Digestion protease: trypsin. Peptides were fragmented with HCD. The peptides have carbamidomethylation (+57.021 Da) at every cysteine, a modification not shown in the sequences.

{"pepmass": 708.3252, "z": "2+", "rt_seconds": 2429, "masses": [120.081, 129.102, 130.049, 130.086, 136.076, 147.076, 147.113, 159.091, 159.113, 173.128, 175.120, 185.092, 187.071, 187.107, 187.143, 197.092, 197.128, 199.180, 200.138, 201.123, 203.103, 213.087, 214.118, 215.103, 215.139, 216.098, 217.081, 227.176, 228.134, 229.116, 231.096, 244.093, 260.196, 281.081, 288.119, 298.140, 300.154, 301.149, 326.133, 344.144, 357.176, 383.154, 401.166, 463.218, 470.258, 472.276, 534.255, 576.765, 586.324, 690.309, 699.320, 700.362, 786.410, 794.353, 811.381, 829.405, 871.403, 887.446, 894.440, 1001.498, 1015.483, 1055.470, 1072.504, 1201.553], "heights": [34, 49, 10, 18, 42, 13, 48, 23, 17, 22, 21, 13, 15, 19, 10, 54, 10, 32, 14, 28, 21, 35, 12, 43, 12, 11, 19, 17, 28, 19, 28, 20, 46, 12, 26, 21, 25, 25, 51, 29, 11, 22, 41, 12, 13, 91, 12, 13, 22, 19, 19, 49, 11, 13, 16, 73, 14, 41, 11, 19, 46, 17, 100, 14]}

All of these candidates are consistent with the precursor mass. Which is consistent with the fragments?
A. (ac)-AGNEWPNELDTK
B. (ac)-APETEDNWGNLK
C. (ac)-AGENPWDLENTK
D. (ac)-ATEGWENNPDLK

Pick D, (ac)-ATEGWENNPDLK. b and y ions with a match: 1 for A, 2 for B, 1 for C and 12 for D.

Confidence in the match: firm
Fragment ions:
y1-H2O	129.10
y1-NH3	130.09
y1	147.11
Imm-W	159.09
int. PD-CO	185.09
int. EG	187.07
a2	187.11
b2-H2O	197.09
int. DL-CO	201.12
int. TE-CO	203.10
int. PD	213.09
b2	215.10
int. EN-CO	216.10
int. DL	229.12
int. TE	231.10
int. EN	244.09
y2	260.20
int. TEG	288.12
b3-H2O	326.13
b3	344.14
b4-H2O	383.15
b4	401.17
y4	472.28
y5	586.32
prec-H2O^2+	699.32
y6	700.36
y7	829.41
y8	1015.48
y9-NH3	1055.47
y9	1072.50
y10	1201.55